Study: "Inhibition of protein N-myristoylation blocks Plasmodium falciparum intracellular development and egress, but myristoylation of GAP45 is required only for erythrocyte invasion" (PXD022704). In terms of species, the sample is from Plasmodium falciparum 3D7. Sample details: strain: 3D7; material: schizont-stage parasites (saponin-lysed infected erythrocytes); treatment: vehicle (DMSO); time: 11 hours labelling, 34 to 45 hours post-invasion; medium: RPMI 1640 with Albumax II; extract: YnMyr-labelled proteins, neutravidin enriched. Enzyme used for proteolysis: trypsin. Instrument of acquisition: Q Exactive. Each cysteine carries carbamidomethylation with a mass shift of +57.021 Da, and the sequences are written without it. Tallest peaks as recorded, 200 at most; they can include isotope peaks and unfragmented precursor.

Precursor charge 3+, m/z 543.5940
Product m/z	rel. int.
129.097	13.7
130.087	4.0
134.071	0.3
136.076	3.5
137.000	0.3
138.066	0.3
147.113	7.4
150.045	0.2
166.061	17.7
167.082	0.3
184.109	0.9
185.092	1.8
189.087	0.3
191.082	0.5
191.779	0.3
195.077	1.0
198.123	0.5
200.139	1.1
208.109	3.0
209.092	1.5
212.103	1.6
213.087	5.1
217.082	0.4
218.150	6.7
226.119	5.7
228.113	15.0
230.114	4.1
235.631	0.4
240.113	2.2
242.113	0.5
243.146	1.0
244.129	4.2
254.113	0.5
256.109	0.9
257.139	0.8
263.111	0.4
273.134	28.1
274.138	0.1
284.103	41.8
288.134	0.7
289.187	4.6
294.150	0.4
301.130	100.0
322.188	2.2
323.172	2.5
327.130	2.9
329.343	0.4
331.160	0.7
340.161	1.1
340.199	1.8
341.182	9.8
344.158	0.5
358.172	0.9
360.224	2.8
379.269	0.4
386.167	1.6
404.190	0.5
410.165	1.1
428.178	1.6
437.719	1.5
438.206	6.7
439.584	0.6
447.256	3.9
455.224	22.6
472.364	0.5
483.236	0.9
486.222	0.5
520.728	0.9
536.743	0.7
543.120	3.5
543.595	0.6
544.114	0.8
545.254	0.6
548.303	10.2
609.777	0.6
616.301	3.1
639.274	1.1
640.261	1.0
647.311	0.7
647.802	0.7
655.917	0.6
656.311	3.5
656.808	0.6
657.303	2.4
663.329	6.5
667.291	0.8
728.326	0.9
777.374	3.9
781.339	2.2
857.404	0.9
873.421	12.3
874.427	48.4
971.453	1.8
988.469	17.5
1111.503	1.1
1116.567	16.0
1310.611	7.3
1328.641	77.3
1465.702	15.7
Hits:
  YHPDKNPNDTSAAAK (0.99)
Calculated monoisotopic mass: 1627.7590 Da
Share of listed intensity explained: 72%
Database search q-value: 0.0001
From protein: Translocation protein SEC63, putative (PF3D7_1318800, Q8IEC8)
Protein positions: 156-170
Precursor neutral mass: 1627.760 Da
Marked peaks:
147.11: y1 +K
218.15: y2 +A
289.19: y3 +A
360.22: y4 +A
447.26: y5 +S
548.30: y6 +T
663.33: y7 +D
777.37: y8 +N
874.43: y9 +P
437.72: y9++
988.47: y10 +N
1116.57: y11 +K
616.30: y12++ +D
1328.64: y13 +P
1465.70: y14 +H
301.13: b2 +YH
130.09: y1-NH3
200.14: y2-H2O
857.40: y9-NH3
486.22: y10-NH3++
656.31: y13-NH3++
273.13: a2
543.60: precursor+++
184.11: int NP-CO
185.09: int PD-CO
189.09: int TS
212.10: int NP
213.09: int PD
217.08: int DT
230.11: int SAA
243.15: int KN
244.13: int DK
327.13: int PND
331.16: int TSAA
340.20: int KNP
341.18: int PDK
358.17: int DKN
428.18: int PNDT
455.22: int PDKN
136.08: imm(Y)
274.14: a2 isotope
656.81: y13-NH3++ isotope